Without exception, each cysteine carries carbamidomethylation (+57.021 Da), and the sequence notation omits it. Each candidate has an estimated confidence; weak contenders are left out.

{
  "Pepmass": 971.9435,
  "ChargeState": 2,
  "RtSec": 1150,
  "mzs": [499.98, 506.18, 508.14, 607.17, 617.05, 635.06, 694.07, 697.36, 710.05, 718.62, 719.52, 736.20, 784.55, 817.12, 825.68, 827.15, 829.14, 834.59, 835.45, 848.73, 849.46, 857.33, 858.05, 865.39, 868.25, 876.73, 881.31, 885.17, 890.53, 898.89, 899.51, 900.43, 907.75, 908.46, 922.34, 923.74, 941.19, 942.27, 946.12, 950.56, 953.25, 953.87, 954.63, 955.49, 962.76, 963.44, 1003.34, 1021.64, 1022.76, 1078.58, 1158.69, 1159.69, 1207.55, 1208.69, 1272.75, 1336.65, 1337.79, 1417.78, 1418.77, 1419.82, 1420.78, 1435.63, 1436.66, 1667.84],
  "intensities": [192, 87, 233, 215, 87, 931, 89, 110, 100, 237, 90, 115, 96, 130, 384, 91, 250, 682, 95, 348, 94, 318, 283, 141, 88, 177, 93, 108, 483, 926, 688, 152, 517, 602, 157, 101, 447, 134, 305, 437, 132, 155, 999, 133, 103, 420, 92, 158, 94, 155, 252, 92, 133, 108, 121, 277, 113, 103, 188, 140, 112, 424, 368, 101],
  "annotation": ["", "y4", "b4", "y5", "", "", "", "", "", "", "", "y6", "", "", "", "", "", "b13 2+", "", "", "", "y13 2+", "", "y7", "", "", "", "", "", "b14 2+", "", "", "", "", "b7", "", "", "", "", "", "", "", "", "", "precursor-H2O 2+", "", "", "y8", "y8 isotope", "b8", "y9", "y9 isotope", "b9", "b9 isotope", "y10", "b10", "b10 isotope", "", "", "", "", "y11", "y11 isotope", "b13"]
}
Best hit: TKYDYNHREETTEEK (near certain)
Chemical formula: C82H123N23O32; Mass error: +1.0 ppm; Cleavages seen: 11 of 14; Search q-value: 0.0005; Organism: Thermaerobacillus caldiproteolyticus; Measured neutral mass: 1941.872 Da; Order taken from the database: T1-K2, Y3-D4, T12-E13

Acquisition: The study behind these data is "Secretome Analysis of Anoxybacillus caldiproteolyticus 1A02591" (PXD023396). Species sampled: Thermaerobacillus caldiproteolyticus. Experimental condition: strain: 1A02591; material: culture supernatant (secretome); medium: casein medium (0.3% casein, 0.2% yeast extract, artificial seawater, pH 7.5); time: 12 h growth at 55°C; extract: TCA/acetone precipitated proteins, trypsin digest; genome: JAEILW000000000. Peptides were generated by digestion with trypsin. MS2 spectra: CID, acquired on LTQ Orbitrap Elite. Fragments were measured at unit resolution, so match them within 0.5 m/z.